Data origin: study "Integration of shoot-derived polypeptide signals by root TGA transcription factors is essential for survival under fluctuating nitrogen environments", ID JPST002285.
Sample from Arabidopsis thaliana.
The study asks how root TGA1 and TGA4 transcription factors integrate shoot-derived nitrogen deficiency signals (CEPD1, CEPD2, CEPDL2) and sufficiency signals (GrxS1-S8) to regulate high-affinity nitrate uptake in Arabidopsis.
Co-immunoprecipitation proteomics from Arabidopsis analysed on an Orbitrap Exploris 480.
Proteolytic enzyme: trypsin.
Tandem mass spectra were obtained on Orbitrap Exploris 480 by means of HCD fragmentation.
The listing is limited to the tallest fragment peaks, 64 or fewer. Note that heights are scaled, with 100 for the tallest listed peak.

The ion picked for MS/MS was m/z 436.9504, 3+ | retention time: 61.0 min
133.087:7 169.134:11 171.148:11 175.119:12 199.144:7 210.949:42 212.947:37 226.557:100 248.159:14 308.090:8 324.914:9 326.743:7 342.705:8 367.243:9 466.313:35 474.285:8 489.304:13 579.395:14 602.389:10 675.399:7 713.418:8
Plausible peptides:
1. RPLVLQLLQTK - 0.99
Theoretical neutral mass: 1307.8289 Da; Precursor mass error: +0.4 ppm; Intensity explained: 31%; Cleavages seen: 6 of 10; Observed mass: 1307.829 Da
Fragment ions: 175.119 -> b3-18(2+); 248.159 -> y2; 367.243 -> b3; 466.313 -> b4; 489.304 -> y4; 579.395 -> b5; 602.389 -> y5; 713.418 -> y6-17